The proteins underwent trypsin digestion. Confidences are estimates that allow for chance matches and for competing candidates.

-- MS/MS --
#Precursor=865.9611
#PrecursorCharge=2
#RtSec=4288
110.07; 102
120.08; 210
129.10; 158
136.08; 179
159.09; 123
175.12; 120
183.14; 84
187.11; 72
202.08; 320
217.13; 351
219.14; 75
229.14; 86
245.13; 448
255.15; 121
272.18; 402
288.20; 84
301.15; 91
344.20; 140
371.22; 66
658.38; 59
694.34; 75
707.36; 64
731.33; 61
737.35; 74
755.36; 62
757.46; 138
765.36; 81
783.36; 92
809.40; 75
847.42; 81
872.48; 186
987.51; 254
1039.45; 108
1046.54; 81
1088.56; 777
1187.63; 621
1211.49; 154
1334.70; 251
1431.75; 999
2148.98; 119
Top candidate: WIPFVTDDVQLELR, confident
Molecular formula: C81H123N19O23
Calculated monoisotopic mass: 1729.9039 Da
Mass error: +2.2 ppm
Intensity explained: 68%
Precursor neutral mass: 1729.908 Da
Residues whose order the peaks leave open: W1-I2, Q10-E12
Peak annotations:
120.08 → immonium F
159.09 → immonium W
175.12 → y1
217.13 → int. PF-28
245.13 → int. PF
272.18 → a2
288.20 → y2
344.20 → int. PFV
658.38 → y5
757.46 → y6
872.48 → y7
987.51 → y8
1088.56 → y9
1187.63 → y10
1334.70 → y11
1431.75 → y12